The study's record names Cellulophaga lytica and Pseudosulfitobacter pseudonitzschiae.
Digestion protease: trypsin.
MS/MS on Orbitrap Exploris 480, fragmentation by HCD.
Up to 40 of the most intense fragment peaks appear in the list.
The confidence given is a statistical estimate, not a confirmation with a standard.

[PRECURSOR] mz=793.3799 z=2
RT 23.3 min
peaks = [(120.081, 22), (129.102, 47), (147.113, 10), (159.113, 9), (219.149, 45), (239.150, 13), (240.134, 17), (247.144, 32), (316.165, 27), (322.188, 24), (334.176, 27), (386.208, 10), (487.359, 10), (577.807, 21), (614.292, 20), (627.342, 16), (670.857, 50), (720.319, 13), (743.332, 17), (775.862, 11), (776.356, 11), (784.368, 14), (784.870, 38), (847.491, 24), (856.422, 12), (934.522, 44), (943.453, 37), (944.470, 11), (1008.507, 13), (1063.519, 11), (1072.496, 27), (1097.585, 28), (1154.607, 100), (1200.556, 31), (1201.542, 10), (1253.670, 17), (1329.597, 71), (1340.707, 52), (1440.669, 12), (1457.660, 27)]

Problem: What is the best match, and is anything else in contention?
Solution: KQEQESLEYEFR
Reliability: 0.99

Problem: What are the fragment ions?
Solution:
y2 +FR 322.188
y4 +YE 614.292
y5 +E 743.332
y6 +L 856.422
y7 +S 943.453
y8 +E 1072.496
y9 +Q 1200.556
y10 +E 1329.597
y11 +Q 1457.660
b3 +KQE 386.208
b2-H2O 239.150
b2-NH3 240.134
precursor-H2O 2+ 784.368
precursor-NH3 2+ 784.870
imm F 120.081

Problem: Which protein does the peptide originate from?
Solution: Band 7 protein (Celly_2960, F0RCP5, Cellulophaga lytica), residues 190 to 201.

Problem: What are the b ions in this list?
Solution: b3.

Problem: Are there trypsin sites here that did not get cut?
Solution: Missed after K1; count 1.